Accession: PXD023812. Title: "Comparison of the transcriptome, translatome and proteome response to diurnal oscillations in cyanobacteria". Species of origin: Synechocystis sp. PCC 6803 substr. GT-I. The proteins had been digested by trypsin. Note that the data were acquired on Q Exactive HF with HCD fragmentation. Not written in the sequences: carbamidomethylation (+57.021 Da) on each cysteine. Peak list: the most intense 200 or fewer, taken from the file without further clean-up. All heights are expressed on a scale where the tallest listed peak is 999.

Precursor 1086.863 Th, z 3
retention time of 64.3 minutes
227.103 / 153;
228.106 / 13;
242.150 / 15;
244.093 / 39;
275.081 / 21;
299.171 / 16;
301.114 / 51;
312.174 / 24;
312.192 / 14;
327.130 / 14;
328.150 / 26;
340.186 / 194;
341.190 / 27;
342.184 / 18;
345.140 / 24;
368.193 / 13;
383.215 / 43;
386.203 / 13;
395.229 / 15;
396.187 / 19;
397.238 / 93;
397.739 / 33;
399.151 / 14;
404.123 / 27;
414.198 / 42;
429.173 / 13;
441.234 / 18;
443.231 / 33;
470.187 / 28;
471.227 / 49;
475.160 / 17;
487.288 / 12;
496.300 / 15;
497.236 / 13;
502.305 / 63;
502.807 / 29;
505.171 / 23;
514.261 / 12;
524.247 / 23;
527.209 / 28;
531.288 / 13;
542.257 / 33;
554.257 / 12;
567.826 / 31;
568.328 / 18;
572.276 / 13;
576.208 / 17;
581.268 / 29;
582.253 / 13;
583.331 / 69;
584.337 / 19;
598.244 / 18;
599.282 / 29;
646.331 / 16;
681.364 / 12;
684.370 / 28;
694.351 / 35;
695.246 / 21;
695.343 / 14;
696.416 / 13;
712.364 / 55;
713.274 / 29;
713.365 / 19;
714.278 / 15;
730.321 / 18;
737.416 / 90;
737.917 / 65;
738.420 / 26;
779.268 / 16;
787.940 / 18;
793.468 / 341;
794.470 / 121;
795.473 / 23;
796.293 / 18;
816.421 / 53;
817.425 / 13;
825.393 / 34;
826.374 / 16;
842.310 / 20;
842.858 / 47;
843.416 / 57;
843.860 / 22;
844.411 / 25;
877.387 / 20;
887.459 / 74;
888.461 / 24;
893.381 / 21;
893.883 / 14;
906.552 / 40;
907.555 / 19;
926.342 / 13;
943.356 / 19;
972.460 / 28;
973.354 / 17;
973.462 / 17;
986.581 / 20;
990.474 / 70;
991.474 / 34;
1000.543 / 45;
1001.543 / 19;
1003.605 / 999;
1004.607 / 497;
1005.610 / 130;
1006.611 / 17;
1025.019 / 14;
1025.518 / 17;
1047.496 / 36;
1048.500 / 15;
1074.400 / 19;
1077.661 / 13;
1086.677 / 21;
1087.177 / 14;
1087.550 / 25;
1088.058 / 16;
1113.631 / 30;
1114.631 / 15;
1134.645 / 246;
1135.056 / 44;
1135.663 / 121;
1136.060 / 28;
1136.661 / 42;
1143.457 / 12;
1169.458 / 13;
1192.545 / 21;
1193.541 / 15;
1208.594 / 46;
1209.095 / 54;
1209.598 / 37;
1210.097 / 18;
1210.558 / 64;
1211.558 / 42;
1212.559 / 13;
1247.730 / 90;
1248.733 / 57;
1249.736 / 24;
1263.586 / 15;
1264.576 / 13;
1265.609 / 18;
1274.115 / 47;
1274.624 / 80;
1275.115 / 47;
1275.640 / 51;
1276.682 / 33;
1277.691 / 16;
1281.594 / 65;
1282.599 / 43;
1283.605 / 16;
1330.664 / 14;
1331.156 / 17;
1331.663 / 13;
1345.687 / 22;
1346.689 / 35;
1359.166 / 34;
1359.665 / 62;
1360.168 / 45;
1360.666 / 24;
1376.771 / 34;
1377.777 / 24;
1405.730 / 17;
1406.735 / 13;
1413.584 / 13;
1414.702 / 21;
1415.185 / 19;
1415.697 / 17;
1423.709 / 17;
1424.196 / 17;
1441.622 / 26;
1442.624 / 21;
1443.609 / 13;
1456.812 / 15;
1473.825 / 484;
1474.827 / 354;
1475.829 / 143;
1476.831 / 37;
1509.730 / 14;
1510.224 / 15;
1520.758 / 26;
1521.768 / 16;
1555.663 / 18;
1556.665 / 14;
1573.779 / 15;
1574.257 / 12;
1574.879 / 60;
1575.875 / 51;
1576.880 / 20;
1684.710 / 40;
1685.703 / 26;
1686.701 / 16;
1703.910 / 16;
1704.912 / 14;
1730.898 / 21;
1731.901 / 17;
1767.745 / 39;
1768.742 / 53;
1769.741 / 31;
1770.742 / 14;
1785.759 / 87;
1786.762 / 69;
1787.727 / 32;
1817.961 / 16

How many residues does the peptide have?
Peptide length = 30 residues.

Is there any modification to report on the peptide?
None.

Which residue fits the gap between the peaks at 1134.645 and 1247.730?
That is a gap of 113.085, so it matches leucine or isoleucine (L/I) (residue mass 113.084).

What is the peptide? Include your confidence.
IGAGDQGLMFGYACNETPELMPLPISLAHR (confident)

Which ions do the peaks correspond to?
227.10 (int PE), 228.11 (int PE iso1), 242.15 (b3), 244.09 (int DQ), 275.08 (int CN), 299.17 (b4), 301.11 (int GDQ), 312.17 (y2), 327.13 (int NET-H2O), 328.15 (int ETP), 340.19 (int PEL), 341.19 (int PEL iso1), 342.18 (int LMP), 345.14 (int NET), 383.22 (y3), 386.20 (a5), 396.19 (b5-H2O), 397.24 (y7++), 397.74 (y7++ iso1), 404.12 (int CNE), 414.20 (b5), 441.23 (int TPEL), 471.23 (int PELM), 475.16 (int ACNE), 496.30 (y4), 502.31 (y9++), 502.81 (y9++ iso1), 505.17 (int CNET), 514.26 (a6), 524.25 (b6-H2O), 542.26 (b6), 567.83 (y10++), 568.33 (y10++ iso1), 581.27 (b7-H2O), 582.25 (b7-NH3), 583.33 (y5), 584.34 (y5 iso1), 599.28 (b7), 681.36 (int PELMPL), 684.37 (a8), 694.35 (b8-H2O), 696.42 (y6), 712.36 (b8), 713.37 (b8 iso1), 737.42 (y13++), 737.92 (y13++ iso1), 738.42 (y13++ iso2), 787.94 (y14++), 793.47 (y7), 794.47 (y7 iso1), 795.47 (y7 iso2), 825.39 (b9-H2O), 826.37 (b9-NH3), 906.55 (y8), 907.56 (y8 iso1), 972.46 (b10-H2O), 973.46 (b10-H2O iso1), 986.58 (y9-NH3), 990.47 (b10), 991.47 (b10 iso1), 1003.61 (y9), 1004.61 (y9 iso1), 1005.61 (y9 iso2), 1006.61 (y9 iso3), 1025.02 (y18++), 1025.52 (y18++ iso1), 1047.50 (b11), 1048.50 (b11 iso1), 1134.65 (y10), 1135.06 (y20++), 1192.55 (b12-H2O), 1193.54 (b12-H2O iso1), 1208.59 (y21++), 1209.10 (y21++ iso1), 1209.60 (y21++ iso2), 1210.10 (y21++ iso3), 1210.56 (b12), 1211.56 (b12 iso1), 1212.56 (b12 iso2), 1247.73 (y11), 1248.73 (y11 iso1), 1249.74 (y11 iso2), 1263.59 (b13-H2O), 1265.61 (y22-NH3++), 1274.12 (y22++), 1274.62 (y22++ iso1), 1275.12 (y22++ iso2), 1281.59 (b13), 1282.60 (b13 iso1), 1283.61 (b13 iso2), 1330.66 (y23++), 1331.16 (y23++ iso1), 1331.66 (y23++ iso2), 1359.17 (y24++), 1359.67 (y24++ iso1), 1360.17 (y24++ iso2), 1360.67 (y24++ iso3), 1376.77 (y12), 1377.78 (y12 iso1), 1441.62 (b14), 1442.62 (b14 iso1), 1473.83 (y13), 1474.83 (y13 iso1), 1475.83 (y13 iso2), 1476.83 (y13 iso3), 1555.66 (b15), 1556.67 (b15 iso1), 1574.88 (y14), 1575.88 (y14 iso1), 1576.88 (y14 iso2), 1684.71 (b16), 1685.70 (b16 iso1), 1686.70 (b16 iso2), 1703.91 (y15), 1704.91 (y15 iso1), 1767.75 (b17-H2O), 1768.74 (b17-NH3), 1769.74 (b17-NH3 iso1), 1770.74 (b17-NH3 iso2), 1785.76 (b17), 1786.76 (b17 iso1), 1817.96 (y16)

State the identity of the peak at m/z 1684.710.
m/z 1684.710 represents b16, namely the first 16 residues (IGAGDQGLMFGYACNE), charge 1+.

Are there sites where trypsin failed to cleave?
There are none.

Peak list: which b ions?
b3, b4, b5, b6, b7, b8, b10, b11, b12, b13, b14, b15, b16 and b17.

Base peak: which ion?
mz=1003.605; ion=y9; description=the last 9 residues (PLPISLAHR), charge 1+